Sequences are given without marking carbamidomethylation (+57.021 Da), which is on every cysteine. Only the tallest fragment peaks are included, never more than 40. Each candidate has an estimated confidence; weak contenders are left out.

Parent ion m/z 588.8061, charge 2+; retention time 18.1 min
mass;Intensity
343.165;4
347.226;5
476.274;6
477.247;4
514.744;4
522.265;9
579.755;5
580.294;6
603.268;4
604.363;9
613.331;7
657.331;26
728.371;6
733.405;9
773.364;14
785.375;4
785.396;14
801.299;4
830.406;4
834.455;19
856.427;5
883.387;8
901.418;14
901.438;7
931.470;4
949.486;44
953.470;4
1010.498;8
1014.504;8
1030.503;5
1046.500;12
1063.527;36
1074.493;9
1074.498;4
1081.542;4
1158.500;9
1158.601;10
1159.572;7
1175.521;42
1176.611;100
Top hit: LNDTEKESLK [firm, 99%]
Calculated mass: 1175.6034 Da; Precursor error: -4.9 ppm; Matched intensity: 53%; Measured neutral mass: 1175.598 Da
Fragment matches:
m/z 1176.611: p+
m/z 949.486: y8+
m/z 1063.527: y9+
m/z 834.455: y7+
m/z 1046.500: y9-NH3+
m/z 733.405: y6+
m/z 604.363: y5+
m/z 580.294: p-NH3++
m/z 476.274: y4+
m/z 1030.503: b9+
m/z 347.226: y3+
m/z 343.165: b3+
m/z 931.470: y8-H2O+
m/z 830.406: b7+

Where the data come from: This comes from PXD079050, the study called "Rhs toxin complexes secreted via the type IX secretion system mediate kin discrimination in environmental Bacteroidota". The biological source of the sample is Chryseobacterium nematophagum. Proteins were proteolysed with trypsin. Which instrument? timsTOF HT.